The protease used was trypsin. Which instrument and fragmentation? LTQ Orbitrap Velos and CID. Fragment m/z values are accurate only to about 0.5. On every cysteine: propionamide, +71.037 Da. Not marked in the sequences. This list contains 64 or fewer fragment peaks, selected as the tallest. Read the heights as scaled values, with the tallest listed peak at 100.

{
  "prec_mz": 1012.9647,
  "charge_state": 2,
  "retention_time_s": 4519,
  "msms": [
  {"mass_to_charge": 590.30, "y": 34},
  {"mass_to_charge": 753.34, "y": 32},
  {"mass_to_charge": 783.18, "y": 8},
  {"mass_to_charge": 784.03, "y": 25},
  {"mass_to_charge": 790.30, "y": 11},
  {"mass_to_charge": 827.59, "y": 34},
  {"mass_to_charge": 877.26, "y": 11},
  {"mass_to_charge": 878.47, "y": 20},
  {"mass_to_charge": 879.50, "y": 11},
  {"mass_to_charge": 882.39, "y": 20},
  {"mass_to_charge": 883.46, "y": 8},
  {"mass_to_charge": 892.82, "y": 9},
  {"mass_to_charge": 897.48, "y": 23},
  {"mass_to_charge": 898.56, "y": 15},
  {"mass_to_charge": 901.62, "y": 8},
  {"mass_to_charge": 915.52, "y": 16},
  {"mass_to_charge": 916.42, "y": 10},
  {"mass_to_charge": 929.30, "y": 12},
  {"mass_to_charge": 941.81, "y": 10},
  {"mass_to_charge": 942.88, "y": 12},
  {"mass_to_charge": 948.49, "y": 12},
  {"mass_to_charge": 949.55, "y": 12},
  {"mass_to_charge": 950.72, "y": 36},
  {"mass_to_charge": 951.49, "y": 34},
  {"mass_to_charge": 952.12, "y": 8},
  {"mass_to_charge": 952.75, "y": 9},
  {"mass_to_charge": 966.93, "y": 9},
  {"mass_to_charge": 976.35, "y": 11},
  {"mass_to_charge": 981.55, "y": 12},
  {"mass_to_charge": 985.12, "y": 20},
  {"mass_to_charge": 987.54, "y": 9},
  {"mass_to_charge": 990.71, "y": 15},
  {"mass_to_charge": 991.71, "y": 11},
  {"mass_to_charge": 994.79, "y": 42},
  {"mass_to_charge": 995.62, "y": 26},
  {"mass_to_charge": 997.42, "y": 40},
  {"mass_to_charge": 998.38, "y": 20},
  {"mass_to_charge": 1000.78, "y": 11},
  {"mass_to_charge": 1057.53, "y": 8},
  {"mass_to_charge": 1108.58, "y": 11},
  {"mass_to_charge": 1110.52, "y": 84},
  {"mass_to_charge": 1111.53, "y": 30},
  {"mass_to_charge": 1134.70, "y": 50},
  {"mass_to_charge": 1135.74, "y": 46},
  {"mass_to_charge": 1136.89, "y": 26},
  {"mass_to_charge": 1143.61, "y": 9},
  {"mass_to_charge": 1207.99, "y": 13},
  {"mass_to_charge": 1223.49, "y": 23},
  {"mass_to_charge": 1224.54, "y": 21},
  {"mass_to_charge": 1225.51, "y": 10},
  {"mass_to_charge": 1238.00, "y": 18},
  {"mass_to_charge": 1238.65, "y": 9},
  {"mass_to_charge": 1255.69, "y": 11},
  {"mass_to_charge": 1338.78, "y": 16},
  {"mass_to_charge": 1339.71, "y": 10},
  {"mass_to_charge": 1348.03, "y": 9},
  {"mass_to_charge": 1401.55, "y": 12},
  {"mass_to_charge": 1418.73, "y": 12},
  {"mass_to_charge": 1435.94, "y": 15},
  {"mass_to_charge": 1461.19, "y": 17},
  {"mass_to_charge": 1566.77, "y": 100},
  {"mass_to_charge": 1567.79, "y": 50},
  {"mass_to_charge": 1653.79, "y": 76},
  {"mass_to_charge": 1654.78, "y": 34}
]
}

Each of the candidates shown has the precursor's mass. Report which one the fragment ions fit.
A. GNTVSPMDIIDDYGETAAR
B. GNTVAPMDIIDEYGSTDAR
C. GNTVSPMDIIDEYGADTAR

It's C: GNTVSPMDIIDEYGADTAR.

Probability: 99%
Identified fragments: 590.30: y6+; 753.34: y7+; 784.03: y14++; 827.59: y15++; 882.39: y8+; 883.46: y8+ isotope; 897.48: b9-H2O+; 898.56: b9-H2O+ isotope; 915.52: b9+; 916.42: b9+ isotope; 997.42: y9+; 998.38: y9+ isotope; 1110.52: y10+; 1111.53: y10+ isotope; 1143.61: b11+; 1223.49: y11+; 1224.54: y11+ isotope; 1566.77: y14+; 1567.79: y14+ isotope; 1653.79: y15+; 1654.78: y15+ isotope